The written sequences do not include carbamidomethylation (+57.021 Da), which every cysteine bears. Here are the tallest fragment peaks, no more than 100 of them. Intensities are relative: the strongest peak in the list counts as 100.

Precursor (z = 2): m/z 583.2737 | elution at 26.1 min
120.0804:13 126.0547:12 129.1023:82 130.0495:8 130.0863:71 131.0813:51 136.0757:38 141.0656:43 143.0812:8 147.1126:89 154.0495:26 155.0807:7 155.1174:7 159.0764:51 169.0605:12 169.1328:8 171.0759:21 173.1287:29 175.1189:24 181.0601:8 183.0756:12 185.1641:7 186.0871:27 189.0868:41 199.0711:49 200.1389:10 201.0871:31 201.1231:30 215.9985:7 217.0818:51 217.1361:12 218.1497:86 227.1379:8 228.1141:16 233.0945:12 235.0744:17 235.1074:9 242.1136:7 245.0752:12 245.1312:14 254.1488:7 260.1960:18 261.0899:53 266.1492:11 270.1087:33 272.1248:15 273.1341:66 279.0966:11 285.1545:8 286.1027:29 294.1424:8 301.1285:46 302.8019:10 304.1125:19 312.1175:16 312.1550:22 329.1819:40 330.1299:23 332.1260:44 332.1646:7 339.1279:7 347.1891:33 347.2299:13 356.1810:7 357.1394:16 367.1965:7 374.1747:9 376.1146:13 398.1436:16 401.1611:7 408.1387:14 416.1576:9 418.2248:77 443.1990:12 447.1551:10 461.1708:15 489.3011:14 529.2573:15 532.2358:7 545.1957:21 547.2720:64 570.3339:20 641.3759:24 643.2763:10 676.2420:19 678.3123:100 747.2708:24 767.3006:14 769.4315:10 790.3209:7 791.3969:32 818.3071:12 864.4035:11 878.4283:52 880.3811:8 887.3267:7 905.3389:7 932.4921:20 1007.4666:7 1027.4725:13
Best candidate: ASESLMEAEAK - almost certain
PTMs: none; Chemical formula: C47H80N12O20S; Calculated mass: 1164.5333 Da; Mass error: -0.3 ppm; From protein: RNA polymerase-associated protein RapA (rapA, B4F2H6); Location: 889-899; Taxon: Proteus mirabilis; Order not fixed by the main ion series: A1-S2
Fragment annotation: 129.1023 (y1-H2O) | 130.0863 (y1-NH3) | 131.0813 (a2) | 141.0656 (b2-H2O) | 147.1126 (y1) | 159.0764 (b2) | 200.1389 (y2-H2O) | 201.1231 (y2-NH3) | 218.1497 (y2) | 270.1087 (b3-H2O) | 272.1248 (int AEA) | 286.1027 (int SES-H2O) | 304.1125 (int SES) | 312.1175 (int EAE-H2O) | 329.1819 (y3-H2O) | 330.1299 (int EAE) | 332.1260 (int MEA) | 332.1646 (int SLM) | 347.1891 (y3) | 357.1394 (b4-H2O) | 374.1747 (int LME) | 418.2248 (y4) | 461.1708 (int MEAE) | 529.2573 (y5-H2O) | 547.2720 (y5) | 678.3123 (y6) | 791.3969 (y7) | 878.4283 (y8) | 1007.4666 (y9)
Probable second peptide in the scan: HYDEMAASLK/2 at m/z 582.77, with 260.1960 (y2) | 301.1285 (b2) | 347.2299 (y3) | 416.1576 (b3) | 489.3011 (y5) | 545.1957 (b4) | 676.2420 (b5) | 747.2708 (b6) | 905.3389 (b8) | 1027.4725 (y9)

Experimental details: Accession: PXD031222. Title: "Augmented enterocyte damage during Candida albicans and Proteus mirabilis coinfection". Species in the dataset: Candida albicans and Proteus mirabilis HI4320. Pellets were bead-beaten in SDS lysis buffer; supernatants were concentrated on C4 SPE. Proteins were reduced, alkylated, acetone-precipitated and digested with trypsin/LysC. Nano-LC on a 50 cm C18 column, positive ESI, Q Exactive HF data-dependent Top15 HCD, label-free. Recorded for this sample: strain: HI4320; medium: KBM cell culture medium; treatment: none (unconditioned medium); time: 5 h. The proteins underwent trypsin digestion. Instrument | Q Exactive HF.